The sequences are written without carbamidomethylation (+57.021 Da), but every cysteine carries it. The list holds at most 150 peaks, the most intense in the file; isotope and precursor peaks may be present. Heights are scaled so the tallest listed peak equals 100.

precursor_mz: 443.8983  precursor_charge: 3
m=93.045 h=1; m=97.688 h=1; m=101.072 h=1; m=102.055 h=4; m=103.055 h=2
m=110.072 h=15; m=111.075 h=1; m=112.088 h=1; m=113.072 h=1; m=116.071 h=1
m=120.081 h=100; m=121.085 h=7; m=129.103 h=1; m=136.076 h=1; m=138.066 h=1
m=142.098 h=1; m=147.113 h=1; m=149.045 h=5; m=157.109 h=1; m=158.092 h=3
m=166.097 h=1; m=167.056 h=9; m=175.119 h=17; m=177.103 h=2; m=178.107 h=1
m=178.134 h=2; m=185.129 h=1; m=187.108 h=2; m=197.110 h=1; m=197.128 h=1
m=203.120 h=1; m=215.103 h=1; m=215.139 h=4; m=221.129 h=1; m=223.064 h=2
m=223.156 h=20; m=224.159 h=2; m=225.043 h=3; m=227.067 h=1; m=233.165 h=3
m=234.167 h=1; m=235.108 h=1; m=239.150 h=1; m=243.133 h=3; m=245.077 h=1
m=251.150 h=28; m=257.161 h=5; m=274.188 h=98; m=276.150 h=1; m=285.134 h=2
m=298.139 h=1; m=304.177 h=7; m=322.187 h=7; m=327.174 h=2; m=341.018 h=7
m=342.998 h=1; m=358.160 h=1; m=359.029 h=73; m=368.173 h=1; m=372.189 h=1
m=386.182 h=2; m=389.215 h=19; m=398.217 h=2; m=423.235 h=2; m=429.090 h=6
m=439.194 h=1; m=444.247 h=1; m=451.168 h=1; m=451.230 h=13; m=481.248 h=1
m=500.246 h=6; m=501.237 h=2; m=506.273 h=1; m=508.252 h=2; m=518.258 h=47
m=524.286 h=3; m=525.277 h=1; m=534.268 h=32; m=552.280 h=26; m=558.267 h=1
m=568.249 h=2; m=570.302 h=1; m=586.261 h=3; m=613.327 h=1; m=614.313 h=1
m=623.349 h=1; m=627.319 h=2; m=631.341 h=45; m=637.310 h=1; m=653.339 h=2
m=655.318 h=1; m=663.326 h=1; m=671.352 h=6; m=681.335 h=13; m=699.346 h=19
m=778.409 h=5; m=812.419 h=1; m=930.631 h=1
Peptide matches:
1. HIAETFLEDVR (prob. 99%)
Mods: none
Peak labels: 102.055 is immonium E, 110.072 is immonium H, 111.075 is immonium H M+1, 112.088 is immonium R-NH3, 120.081 is immonium F, 121.085 is immonium F M+1, 157.109 is y_1-H2O, 158.092 is y_1-NH3, 175.119 is y_1, 185.129 is internal-IA, 187.108 is internal-DV-CO, 215.103 is internal-DV, 215.139 is internal-LE-CO, 223.156 is a_2, 224.159 is a_2 M+1, 227.067 is internal-ED-H2O, 243.133 is internal-LE, 245.077 is internal-ED, 251.150 is b_2, 257.161 is y_2-NH3, 274.188 is y_2, 304.177 is b_3-H2O, 322.187 is b_3, 358.160 is internal-LED, 372.189 is y_3-NH3, 389.215 is y_3, 423.235 is a_4, 451.230 is b_4, 500.246 is y_4-H2O, 518.258 is y_4, 524.286 is a_5, 534.268 is b_5-H2O, 552.280 is b_5, 613.327 is y_5-H2O, 614.313 is y_5-NH3, 631.341 is y_5, 671.352 is a_6, 681.335 is b_6-H2O, 699.346 is b_6, 778.409 is y_6

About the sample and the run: The biological material was derived from Enterobacter cloacae. The proteins were cleaved with trypsin. The instrument in this experiment was Q Exactive Plus. Peaks come from MaxQuant's processed lists, in which most multiply charged fragments are given as 1+.